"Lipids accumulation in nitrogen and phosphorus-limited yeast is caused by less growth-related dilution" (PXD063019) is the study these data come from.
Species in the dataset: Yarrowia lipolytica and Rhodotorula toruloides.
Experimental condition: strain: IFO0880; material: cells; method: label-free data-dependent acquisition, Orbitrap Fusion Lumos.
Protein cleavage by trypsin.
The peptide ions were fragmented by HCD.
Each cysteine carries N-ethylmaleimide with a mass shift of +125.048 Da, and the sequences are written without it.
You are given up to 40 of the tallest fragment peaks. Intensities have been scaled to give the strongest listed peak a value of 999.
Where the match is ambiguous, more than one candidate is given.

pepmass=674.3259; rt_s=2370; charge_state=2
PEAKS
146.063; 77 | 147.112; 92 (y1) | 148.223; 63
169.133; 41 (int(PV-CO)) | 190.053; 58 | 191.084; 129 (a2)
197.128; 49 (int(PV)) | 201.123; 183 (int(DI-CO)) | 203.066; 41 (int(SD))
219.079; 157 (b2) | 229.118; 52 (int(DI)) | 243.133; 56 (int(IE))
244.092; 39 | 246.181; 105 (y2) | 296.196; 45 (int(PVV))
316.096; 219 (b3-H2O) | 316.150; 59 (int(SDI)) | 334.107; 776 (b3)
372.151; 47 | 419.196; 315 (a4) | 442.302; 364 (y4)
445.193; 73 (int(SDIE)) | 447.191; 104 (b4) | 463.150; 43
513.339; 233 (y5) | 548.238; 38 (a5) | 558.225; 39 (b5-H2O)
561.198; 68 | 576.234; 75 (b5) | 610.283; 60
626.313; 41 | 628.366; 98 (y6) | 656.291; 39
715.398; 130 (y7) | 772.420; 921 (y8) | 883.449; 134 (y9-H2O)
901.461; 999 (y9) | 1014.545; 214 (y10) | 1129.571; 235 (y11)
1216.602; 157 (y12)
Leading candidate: MSDIEGSDAPVVK
Match confidence: confident
Monoisotopic mass: 1346.6388 Da
Neutral mass: 1346.637 Da